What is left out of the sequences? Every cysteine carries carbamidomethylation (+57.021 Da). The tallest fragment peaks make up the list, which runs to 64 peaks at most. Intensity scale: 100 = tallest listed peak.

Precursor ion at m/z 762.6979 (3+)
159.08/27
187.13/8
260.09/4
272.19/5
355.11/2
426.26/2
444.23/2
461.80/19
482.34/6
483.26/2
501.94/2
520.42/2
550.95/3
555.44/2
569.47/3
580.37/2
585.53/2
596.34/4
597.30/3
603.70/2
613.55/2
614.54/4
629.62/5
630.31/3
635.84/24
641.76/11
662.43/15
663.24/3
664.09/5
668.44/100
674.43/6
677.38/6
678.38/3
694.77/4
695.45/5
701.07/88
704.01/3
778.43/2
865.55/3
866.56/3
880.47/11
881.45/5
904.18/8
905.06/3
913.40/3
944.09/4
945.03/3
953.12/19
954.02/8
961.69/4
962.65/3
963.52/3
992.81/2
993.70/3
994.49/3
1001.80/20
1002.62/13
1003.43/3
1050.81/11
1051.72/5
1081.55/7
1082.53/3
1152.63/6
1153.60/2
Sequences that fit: {"SVPPVARSS[Phospho]PQHSLS[Phospho]NPLPR": "60%", "SVPPVARS[Phospho]SPQHSLS[Phospho]NPLPR": "20%", "SVPPVARSS[Phospho]PQHS[Phospho]LSNPLPR": "10%"}
The fragments leave the site open.
Protein match: Serine/threonine-protein kinase tousled-like 2 (TLK2, Q86UE8); Location: 103-122; Species: Homo sapiens
Peak annotations, assuming the first:
159.08/27 a(2)
187.13/8 b(2)
260.09/4 unassigned
272.19/5 y(2)
355.11/2 unassigned
426.26/2 unassigned
444.23/2 unassigned
461.80/19 unassigned
482.34/6 unassigned
483.26/2 unassigned
501.94/2 y(9)-98(2+)
520.42/2 unassigned
550.95/3 unassigned
555.44/2 unassigned
569.47/3 unassigned
580.37/2 unassigned
585.53/2 unassigned
596.34/4 y(5)
597.30/3 unassigned
603.70/2 unassigned
613.55/2 b(12)-98(2+)
614.54/4 unassigned
629.62/5 unassigned
630.31/3 unassigned
635.84/24 y(17)-98(3+) or y(16)(3+)
641.76/11 unassigned
662.43/15 b(12)(2+)
663.24/3 unassigned
664.09/5 unassigned
668.44/100 y(17)(3+)
674.43/6 unassigned
677.38/6 unassigned
678.38/3 unassigned
694.77/4 unassigned
695.45/5 unassigned
701.07/88 y(18)(3+)
704.01/3 unassigned
778.43/2 y(7)-98
865.55/3 y(8)-98
866.56/3 unassigned
880.47/11 unassigned
881.45/5 unassigned
904.18/8 unassigned
905.06/3 unassigned
913.40/3 unassigned
944.09/4 unassigned
945.03/3 unassigned
953.12/19 y(17)-98(2+)
954.02/8 unassigned
961.69/4 unassigned
962.65/3 unassigned
963.52/3 unassigned
992.81/2 unassigned
993.70/3 unassigned
994.49/3 unassigned
1001.80/20 y(18)-98(2+) or y(17)(2+)
1002.62/13 unassigned
1003.43/3 unassigned
1050.81/11 y(18)(2+)
1051.72/5 unassigned
1081.55/7 unassigned
1082.53/3 unassigned
1152.63/6 unassigned
1153.60/2 unassigned

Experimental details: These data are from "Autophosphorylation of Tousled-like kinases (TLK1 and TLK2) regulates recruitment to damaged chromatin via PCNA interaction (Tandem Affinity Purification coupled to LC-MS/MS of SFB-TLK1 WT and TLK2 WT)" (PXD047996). Derived from Homo sapiens. Recorded for this sample: strain: HEK293T; material: cell lysate, soluble fraction; genotype: overexpression of SFB-tagged TLK2 wild type; treatment: bait SFB-TLK2; time: 24 hours after transfection; medium: DMEM with 10% fetal bovine serum; extract: tandem affinity purification (streptavidin, S-protein). Instrument: Orbitrap Fusion. Fragment tolerance: 0.5 m/z.